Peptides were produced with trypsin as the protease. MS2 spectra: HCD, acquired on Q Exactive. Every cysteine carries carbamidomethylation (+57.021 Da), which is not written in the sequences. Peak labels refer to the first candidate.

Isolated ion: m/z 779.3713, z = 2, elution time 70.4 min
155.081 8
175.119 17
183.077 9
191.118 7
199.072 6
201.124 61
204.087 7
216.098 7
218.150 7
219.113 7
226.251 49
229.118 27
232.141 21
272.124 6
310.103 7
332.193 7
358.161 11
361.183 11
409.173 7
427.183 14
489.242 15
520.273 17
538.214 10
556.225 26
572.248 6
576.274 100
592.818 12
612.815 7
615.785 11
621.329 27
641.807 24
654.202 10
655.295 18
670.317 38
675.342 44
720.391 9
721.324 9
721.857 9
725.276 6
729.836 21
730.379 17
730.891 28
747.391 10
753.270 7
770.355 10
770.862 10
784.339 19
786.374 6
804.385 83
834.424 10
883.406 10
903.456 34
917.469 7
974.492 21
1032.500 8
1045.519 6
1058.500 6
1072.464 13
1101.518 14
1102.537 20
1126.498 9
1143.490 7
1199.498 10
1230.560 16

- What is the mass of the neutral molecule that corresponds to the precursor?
  Take the m/z, subtract 1.00728, multiply what remains by 2, and you get 1556.728 Da.

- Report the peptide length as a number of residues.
  15 residues in total.

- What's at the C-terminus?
  That is lysine (K).

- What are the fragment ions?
  218.150 y2, 332.193 y3, 520.273 y5, 720.391 y7, 834.424 y8, 1072.464 y10, 641.807 y12++, 670.317 y13++, 219.113 b2, 201.124 y2-NH3, 917.469 y9-H3PO4, 974.492 y10-H3PO4, 592.818 y12-H3PO4++, 621.329 y13-H3PO4++, 191.118 a2, 730.379 parent-H3PO4++, 770.862 parent-NH3++

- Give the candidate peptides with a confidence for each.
  FAGPLGT[Phospho]NSISTNAK, strong, 95%